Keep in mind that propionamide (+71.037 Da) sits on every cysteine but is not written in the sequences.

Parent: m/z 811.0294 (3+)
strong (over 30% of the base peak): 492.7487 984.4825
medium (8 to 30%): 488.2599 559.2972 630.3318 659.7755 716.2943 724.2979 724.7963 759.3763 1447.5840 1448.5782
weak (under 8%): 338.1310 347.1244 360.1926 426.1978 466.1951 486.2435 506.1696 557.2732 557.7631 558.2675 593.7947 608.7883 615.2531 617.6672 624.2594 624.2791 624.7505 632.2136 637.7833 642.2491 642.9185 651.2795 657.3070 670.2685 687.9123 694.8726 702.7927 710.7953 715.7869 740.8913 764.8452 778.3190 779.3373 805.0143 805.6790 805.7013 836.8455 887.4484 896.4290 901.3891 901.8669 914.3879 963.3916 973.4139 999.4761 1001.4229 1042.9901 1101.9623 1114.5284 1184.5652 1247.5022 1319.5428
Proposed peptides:
#1 SGSDSESKPDQEAEPQEAAGAQGR (99%)
Modifications: none
Formula: C95H151N31O44
Theoretical neutral mass: 2430.0531 Da
Precursor error: +5.4 ppm
Cleavages seen: 13 of 23
From protein: Band 4.1-like protein 3 (EPB41L3, Q9Y2J2)
Residues: 5-28
Order not shown by the fragments: S1-D4, E6-K8, P9-Q11, G20-A21, Q22-R24
Fragment annotation: 492.7487 is y10++ | 984.4825 is y10 | 759.3763 is y8 | 559.2972 is y6 | 630.3318 is y7 | 1448.5782 is b14 13C | 724.7963 is b14++ 13C | 1447.5840 is b14 | 724.2979 is b14++ | 659.7755 is b13++ | 488.2599 is y5 | 426.1978 is int AEPQ | 778.3190 is b8 | 624.2594 is b12++ | 347.1244 is b4 | 1184.5652 is y12 | 615.2531 is b12-H2O++ | 670.2685 is int PDQEAE | 887.4484 is y9 | 632.2136 is b7-H2O | 999.4761 is y19++ | 657.3070 is y13++ | 557.2732 is y11++ | 715.7869 is b14-NH3++ | 901.3891 is b17++ | 963.3916 is b19-H2O++ | 1042.9901 is y20++ | 1247.5022 is b12 | 805.0143 is precursor-H2O+++ | 360.1926 is y3 | 836.8455 is b16++

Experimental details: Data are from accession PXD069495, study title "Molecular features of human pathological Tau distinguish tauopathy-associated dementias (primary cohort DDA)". The sample was taken from Homo sapiens. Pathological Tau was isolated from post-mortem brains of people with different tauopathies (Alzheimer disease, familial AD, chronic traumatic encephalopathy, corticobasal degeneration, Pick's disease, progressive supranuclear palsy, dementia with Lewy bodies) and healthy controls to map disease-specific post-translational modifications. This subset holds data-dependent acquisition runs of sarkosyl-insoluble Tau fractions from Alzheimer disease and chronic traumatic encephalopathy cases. Sample conditions: material: cerebral cortex; clinical group: chronic traumatic encephalopathy; extract: sarkosyl-insoluble fraction. Digest: trypsin. Recorded on timsTOF Pro.